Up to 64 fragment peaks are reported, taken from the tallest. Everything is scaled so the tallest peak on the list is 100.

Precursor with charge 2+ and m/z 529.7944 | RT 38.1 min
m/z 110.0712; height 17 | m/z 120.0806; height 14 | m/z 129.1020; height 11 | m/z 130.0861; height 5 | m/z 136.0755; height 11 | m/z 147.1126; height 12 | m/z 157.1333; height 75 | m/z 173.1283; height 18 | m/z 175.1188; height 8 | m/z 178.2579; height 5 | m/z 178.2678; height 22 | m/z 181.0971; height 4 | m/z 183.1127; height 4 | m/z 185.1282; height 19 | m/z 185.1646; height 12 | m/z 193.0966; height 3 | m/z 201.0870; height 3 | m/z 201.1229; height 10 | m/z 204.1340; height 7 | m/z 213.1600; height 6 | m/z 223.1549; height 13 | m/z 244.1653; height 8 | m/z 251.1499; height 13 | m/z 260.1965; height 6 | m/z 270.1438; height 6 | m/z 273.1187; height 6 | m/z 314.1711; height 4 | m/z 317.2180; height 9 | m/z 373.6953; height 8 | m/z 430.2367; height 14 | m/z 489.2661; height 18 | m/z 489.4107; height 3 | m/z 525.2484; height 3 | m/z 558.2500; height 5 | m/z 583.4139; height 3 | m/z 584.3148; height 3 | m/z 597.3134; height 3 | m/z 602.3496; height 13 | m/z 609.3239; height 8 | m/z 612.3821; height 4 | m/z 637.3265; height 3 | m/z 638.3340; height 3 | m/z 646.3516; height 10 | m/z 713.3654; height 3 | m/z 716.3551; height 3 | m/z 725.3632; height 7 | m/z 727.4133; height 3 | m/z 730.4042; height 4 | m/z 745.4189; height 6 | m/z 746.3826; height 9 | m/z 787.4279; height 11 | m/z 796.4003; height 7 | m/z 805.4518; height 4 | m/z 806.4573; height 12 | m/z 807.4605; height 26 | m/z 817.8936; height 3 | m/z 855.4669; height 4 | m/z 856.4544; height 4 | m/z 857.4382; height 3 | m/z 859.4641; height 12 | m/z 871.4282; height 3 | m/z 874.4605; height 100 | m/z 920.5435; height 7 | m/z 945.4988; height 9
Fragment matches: 147.11 = y1 +K; 204.13 = y2 +G; 317.22 = y3 +I; 489.27 = y5 +GD; 602.35 = y6 +L; 730.40 = y7 +Q; 787.43 = y8 +G; 874.46 = y9 +S; 185.13 = b2 +AI; 129.10 = y1-H2O; 130.09 = y1-NH3; 856.45 = y9-H2O; 857.44 = y9-NH3; 157.13 = a2; 244.17 = a3; 173.13 = IS-CO internal; 183.11 = IS-H2O internal; 201.12 = IS internal; 273.12 = SGQ internal
Plausible peptides:
1) AISGQLGDIGK (confidence 99%)
Mods: none; Calculated mass: 1057.5768 Da; Share of listed intensity explained: 50%; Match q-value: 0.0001; Source protein: Protein piccolo (PCLO, A0A8I5NH78); Neutral mass: 1057.574 Da; Order not fixed by the main ion series: A1-I2, G7-D8
Probable co-eluting peptide: IAEVDASVVR [z=2] - 175.12 = y1; 314.17 = b3; 646.35 = y6; 745.42 = y7; 945.50 = y9

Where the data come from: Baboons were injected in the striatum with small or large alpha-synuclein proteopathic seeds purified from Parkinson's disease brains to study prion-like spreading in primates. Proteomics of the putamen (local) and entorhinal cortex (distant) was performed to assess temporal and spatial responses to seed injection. Experimental condition: organism: Papio (baboon). The digest was prepared with trypsin. Instrument: Orbitrap Fusion Lumos; fragmentation: HCD.